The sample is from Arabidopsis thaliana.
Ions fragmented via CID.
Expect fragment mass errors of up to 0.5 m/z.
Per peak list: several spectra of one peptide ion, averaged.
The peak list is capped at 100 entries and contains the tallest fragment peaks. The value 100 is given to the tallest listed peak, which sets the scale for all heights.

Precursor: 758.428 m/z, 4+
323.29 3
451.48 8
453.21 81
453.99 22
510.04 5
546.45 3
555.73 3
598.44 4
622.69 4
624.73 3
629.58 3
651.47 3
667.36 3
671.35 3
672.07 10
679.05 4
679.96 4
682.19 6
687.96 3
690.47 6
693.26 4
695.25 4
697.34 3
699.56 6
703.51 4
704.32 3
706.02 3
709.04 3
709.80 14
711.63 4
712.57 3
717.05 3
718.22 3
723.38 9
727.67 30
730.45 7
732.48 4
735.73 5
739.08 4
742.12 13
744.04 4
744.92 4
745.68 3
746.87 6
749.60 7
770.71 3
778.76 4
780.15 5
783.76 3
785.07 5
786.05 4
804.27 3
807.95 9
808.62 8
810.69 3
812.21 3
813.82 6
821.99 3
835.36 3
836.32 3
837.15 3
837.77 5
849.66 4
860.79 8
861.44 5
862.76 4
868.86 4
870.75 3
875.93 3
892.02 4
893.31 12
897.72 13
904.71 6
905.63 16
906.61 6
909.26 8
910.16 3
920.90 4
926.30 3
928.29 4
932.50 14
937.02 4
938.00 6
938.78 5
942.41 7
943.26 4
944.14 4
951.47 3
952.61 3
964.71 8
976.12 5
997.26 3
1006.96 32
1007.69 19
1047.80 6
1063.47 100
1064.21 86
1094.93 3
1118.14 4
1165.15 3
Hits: {"[+304.2054]-VFPDGLGAVIHTDAWELPPLFK[+304.2054]": "confident"}
PTMs: an iTRAQ 8-plex tag on the N-terminus and an iTRAQ 8-plex tag on K22
Elemental formula: C131[13C]14H220N32[15N]2O36
Calculated monoisotopic mass: 3029.6840 Da
Matched intensity: 31%
Cleavages seen: 6 of 21
Organism: Arabidopsis thaliana
Stretches of unproven order: V1-E16
Annotation: 1063.47 is b17(2+); 453.21 is y5(2+); 1006.96 is b16(2+); 905.63 is y5; 808.62 is y4; 451.48 is y1; 906.61 is y5 M+1; 711.63 is y3; 598.44 is y2